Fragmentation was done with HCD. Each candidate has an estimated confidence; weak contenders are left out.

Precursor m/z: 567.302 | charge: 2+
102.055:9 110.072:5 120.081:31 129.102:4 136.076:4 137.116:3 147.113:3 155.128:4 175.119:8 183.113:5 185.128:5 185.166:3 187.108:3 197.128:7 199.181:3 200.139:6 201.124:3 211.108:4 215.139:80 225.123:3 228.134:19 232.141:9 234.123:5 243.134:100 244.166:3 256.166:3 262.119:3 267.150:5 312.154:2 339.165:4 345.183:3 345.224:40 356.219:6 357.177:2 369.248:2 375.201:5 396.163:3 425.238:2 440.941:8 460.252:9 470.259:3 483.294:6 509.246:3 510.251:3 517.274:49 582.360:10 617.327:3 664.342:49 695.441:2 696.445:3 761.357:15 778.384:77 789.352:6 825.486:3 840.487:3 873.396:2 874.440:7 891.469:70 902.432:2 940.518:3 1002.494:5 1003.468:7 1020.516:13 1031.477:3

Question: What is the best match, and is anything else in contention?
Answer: LEINFGDLGR
Confidence in the match: 99%
Could also be: none

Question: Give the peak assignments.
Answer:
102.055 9 imm. E
110.072 5 ?
120.081 31 imm. F
129.102 4 ?
136.076 4 ?
137.116 3 ?
147.113 3 ?
155.128 4 ?
175.119 8 y1
183.113 5 ?
185.128 5 ?
185.166 3 ?
187.108 3 ?
197.128 7 ?
199.181 3 ?
200.139 6 internal IN-28
201.124 3 ?
211.108 4 ?
215.139 80 a2
225.123 3 b2-18
228.134 19 internal IN
232.141 9 y2
234.123 5 internal NF-28
243.134 100 b2
244.166 3 ?
256.166 3 ?
262.119 3 internal NF
267.150 5 ?
312.154 2 ?
339.165 4 internal EIN-18
345.183 3 ?
345.224 40 y3
356.219 6 b3
357.177 2 internal EIN
369.248 2 ?
375.201 5 internal INF
396.163 3 ?
425.238 2 ?
440.941 8 ?
460.252 9 y4
470.259 3 b4
483.294 6 ?
509.246 3 ?
510.251 3 ?
517.274 49 y5
582.360 10 ?
617.327 3 b5
664.342 49 y6
695.441 2 ?
696.445 3 ?
761.357 15 y7-17
778.384 77 y7
789.352 6 ?
825.486 3 ?
840.487 3 ?
873.396 2 ?
874.440 7 y8-17
891.469 70 y8
902.432 2 ?
940.518 3 ?
1002.494 5 y9-18
1003.468 7 ?
1020.516 13 y9
1031.477 3 ?

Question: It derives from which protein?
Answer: SERPINE1 mRNA-binding protein 1 (SERBP1, Q8NC51), residues 355 to 364.

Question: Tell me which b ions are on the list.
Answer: b2, b3, b4 and b5.